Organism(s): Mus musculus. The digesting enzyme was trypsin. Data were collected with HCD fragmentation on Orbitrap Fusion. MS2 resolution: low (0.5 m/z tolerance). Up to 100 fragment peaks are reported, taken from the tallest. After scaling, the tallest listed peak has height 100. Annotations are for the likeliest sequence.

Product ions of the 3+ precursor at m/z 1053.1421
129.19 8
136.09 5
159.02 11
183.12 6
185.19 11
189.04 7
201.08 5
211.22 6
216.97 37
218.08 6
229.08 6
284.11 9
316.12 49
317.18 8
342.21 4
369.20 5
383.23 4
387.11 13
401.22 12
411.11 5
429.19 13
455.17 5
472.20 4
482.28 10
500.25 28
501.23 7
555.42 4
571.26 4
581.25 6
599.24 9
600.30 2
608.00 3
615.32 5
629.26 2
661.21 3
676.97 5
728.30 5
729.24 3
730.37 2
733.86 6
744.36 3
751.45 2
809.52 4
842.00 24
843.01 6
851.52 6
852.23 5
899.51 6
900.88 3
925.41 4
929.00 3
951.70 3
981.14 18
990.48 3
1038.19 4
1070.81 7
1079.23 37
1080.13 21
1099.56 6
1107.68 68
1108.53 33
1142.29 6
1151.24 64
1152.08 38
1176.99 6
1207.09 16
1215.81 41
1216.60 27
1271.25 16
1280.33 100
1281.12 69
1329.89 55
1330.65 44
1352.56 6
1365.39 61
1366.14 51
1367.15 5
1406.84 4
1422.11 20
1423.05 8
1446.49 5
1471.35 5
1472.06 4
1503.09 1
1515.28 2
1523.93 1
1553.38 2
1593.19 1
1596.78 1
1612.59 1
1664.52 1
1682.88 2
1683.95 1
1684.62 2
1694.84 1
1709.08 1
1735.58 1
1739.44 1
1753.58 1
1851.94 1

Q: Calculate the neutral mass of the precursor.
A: (m/z − 1.00728) × 3 = 3156.404 Da.

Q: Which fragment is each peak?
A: 1280.33 is y23++ | 1107.68 is y20++ | 1151.24 is y21++ | 1365.39 is y25++ | 1329.89 is y24++ | 316.12 is b3 | 1215.81 is y22++ | 1079.23 is y19++ | 216.97 is b2 | 500.25 is b5 | 842.00 is y15++ | 1422.11 is y26++ | 981.14 is y17++ or y27+++ | 1271.25 is y23-H2O++ | 429.19 is b4 | 401.22 is a4 | 159.02 is b3++ | 482.28 is b5-H2O | 599.24 is b6 | 189.04 is a2 | 501.23 is b5 13C | 733.86 is y13++ | 899.51 is y16++ | 851.52 is y8 | 581.25 is b6-H2O | 411.11 is b4-H2O | 728.30 is b7 | 136.09 is imm Y | 1471.35 is y27++ | 472.20 is a5 | 555.42 is y10++ | 729.24 is b7 13C | 600.30 is b6 13C

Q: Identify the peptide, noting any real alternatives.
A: SEVIAVEESGPVYDSEDELEESRGTMGSR, confident, 99%

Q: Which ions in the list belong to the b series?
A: b2, b3, b4, b5, b6 and b7.

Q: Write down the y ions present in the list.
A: y8, y10, y13, y15, y16, y19, y20, y21, y22, y23, y24, y25, y26 and y27.

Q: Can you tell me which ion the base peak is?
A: Peak at m/z 1280.33, assigned y23++: the last 23 residues (EESGPVYDSEDELEESRGTMGSR), charge 2+.